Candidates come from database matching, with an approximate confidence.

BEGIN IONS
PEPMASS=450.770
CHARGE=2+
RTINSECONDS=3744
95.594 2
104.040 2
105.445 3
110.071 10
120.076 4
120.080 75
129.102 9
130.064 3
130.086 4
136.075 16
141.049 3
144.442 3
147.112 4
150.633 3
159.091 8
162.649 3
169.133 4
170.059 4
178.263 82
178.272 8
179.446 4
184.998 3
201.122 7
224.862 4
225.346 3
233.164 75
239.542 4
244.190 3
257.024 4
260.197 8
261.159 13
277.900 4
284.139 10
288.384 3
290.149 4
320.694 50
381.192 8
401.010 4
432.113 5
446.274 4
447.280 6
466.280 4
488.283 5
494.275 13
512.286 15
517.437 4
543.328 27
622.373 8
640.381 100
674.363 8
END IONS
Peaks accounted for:
y1	147.112
y2	260.197
y3	446.274
y4	543.328
y5	640.381
y5^2	320.694
b2	261.159
y1-18	129.102
y1-17	130.086
a2	233.164
int. PW	284.139
int. PPW	381.192
int. LPPW	494.275
immonium F	120.080
immonium W	159.091
Hits:
#1 FLPPWLK [0.98]
Modifications: none
Theoretical neutral mass: 899.5269 Da
Explained intensity: 62%
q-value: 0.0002
Measured neutral mass: 899.525 Da
Stretches of unproven order: F1-L2

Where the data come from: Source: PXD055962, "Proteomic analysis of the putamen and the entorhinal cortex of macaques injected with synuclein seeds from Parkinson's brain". Recorded for this sample: organism: Papio (baboon). Digested with trypsin. Fragmentation by HCD; spectra measured on Orbitrap Fusion Lumos.